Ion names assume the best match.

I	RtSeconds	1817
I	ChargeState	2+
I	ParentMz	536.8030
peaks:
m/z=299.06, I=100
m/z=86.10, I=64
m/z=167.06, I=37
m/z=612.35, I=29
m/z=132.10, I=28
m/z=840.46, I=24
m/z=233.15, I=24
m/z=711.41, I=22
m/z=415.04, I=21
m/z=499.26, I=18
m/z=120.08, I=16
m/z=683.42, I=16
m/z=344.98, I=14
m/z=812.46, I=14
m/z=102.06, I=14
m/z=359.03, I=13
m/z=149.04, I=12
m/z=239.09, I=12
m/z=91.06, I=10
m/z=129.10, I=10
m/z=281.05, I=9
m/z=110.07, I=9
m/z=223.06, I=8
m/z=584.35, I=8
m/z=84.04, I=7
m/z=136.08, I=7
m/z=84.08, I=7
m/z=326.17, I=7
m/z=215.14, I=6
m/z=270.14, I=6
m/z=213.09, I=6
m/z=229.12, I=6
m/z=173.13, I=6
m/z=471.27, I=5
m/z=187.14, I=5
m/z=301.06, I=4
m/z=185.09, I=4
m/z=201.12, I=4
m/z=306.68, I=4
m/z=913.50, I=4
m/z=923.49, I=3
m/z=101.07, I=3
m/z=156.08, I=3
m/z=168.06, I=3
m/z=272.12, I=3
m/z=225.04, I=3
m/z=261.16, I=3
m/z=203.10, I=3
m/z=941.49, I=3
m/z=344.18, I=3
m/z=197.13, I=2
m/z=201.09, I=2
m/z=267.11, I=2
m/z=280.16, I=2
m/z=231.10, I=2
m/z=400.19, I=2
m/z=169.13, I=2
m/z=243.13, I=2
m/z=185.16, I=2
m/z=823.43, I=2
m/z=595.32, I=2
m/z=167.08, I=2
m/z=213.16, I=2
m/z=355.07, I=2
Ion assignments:
immonium L/I	86.10
b5	612.35
y1	132.10
b7	840.46
y2	233.15
b6	711.41
b4	499.26
a6	683.42
a7	812.46
immonium E	102.06
a5	584.35
immonium E-H2O	84.04
y2-H2O	215.14
a4	471.27
b5^2+	306.68
b8-H2O	923.49
y3-H2O	344.18
b3	400.19
b7-NH3	823.43
b5-NH3	595.32
Call: RENVLVETL
How sure: 0.99
Modified residues: none
Molecular formula: C46H81N13O16
Cleavages seen: 6 of 8
Precursor neutral mass: 1071.591 Da
Order not shown by the fragments: R1-N3

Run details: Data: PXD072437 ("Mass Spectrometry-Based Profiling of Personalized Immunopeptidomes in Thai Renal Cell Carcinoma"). Source organism: Homo sapiens. Conditions of this sample: material: kidney tumour tissue; clinical group: renal cell carcinoma; extract: HLA class I immunopeptides (W6/32 immunoprecipitation); fraction: 4. Which protease was used? None; the peptides were measured undigested. Recorded on Q Exactive HF.